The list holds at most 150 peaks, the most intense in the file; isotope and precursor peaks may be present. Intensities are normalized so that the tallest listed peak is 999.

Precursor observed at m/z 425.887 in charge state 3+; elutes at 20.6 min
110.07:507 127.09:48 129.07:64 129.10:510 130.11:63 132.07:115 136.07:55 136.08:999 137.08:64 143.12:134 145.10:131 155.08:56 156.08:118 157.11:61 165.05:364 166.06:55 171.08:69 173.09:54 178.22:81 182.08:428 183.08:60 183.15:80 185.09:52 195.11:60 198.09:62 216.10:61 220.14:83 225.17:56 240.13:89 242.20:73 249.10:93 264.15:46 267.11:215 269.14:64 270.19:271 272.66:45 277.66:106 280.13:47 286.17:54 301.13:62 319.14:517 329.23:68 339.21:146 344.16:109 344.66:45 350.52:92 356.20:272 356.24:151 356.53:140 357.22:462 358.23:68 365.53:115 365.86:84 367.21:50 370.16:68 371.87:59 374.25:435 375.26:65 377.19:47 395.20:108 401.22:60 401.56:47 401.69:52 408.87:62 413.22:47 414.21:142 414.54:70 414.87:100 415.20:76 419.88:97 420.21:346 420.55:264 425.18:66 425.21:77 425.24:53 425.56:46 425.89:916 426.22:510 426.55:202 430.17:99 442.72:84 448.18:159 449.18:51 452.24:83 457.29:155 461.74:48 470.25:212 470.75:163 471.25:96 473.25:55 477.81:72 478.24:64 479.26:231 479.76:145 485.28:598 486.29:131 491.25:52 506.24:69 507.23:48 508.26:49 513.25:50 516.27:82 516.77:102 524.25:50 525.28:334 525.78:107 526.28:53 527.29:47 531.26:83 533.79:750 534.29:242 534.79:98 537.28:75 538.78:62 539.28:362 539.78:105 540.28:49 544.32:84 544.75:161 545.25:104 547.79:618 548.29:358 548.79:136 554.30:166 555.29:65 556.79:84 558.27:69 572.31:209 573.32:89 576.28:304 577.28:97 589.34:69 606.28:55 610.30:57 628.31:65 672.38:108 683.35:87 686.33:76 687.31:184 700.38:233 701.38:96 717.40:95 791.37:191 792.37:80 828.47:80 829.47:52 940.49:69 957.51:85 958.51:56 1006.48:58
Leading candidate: RISQSQKEHY, 99%
Modifications: none; Elemental formula: C54H86N18O18; Calculated mass: 1274.6367 Da; Matched intensity: 61%; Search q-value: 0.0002; Source protein: Nucleolar transcription factor 1 (UBTF, P17480); Protein positions: 606-615; Organism: Homo sapiens
What each peak is: 182.08 is y1, 319.14 is y2, 448.18 is y3, 576.28 is y4, 791.37 is y6, 270.19 is b2, 357.22 is b3, 485.28 is b4, 572.31 is b5, 700.38 is b6, 828.47 is b7, 957.51 is b8, 479.26 is b8++, 547.79 is b9++, 301.13 is y2-H2O, 430.17 is y3-H2O, 558.27 is y4-H2O, 280.13 is y4-NH3++, 686.33 is y5-H2O, 687.31 is y5-NH3, 344.16 is y5-NH3++, 127.09 is b2-NH3++, 339.21 is b3-H2O, 554.30 is b5-H2O, 555.29 is b5-NH3, 277.66 is b5-H2O++, 683.35 is b6-NH3, 940.49 is b8-NH3, 470.25 is b8-H2O++, 538.78 is b9-H2O++, 539.28 is b9-NH3++, 242.20 is a2, 329.23 is a3, 457.29 is a4, 544.32 is a5, 672.38 is a6, 419.88 is prec-H2O+++, 420.21 is prec-NH3+++, 425.89 is prec+++, 198.09 is internal SQ-H2O, 216.10 is internal SQ, 249.10 is internal EH-H2O, 267.11 is internal EH, 377.19 is internal KEH-H2O, 395.20 is internal KEH, 110.07 is H immonium, 136.08 is Y immonium, 137.08 is Y immonium isotope, 183.08 is y1 isotope, 344.66 is y5-NH3++ isotope, 358.23 is b3 isotope, 420.55 is prec-NH3+++ isotope, 426.22 is prec+++ isotope, 426.55 is prec+++ 2nd isotope, 449.18 is y3 isotope, 470.75 is b8-H2O++ isotope, 471.25 is b8-H2O++ 2nd isotope, 479.76 is b8++ isotope, 486.29 is b4 isotope, 539.78 is b9-NH3++ isotope, 540.28 is b9-NH3++ 2nd isotope, 548.29 is b9++ isotope, 548.79 is b9++ 2nd isotope, 573.32 is b5 isotope, 577.28 is y4 isotope, 701.38 is b6 isotope, 792.37 is y6 isotope, 829.47 is b7 isotope, 958.51 is b8 isotope

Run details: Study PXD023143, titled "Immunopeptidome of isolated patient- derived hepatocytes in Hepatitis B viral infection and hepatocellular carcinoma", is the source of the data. organism=Homo sapiens. A protease was not used on the sample before the peptides were measured. The peptide ions were fragmented by HCD; the mass spectrometer was Orbitrap Fusion Lumos.